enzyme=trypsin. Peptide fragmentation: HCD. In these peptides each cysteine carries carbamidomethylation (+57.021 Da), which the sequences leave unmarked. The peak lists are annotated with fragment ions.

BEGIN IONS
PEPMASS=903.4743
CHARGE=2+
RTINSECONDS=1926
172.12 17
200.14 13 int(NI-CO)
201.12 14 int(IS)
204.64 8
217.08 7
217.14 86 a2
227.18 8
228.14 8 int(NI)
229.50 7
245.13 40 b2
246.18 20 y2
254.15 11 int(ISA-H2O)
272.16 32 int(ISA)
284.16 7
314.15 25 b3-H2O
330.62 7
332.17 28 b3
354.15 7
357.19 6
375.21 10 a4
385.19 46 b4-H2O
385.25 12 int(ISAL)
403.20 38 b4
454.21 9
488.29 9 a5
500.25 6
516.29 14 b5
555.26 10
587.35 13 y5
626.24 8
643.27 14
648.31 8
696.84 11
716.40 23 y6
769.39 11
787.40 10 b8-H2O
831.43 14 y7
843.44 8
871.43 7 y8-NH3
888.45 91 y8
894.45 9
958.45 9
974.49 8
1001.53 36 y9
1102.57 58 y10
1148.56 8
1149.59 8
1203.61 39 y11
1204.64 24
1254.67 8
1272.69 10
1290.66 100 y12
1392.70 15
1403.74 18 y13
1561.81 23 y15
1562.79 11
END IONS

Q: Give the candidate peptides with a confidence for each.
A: MISALSTTIGDENNIVK (near certain)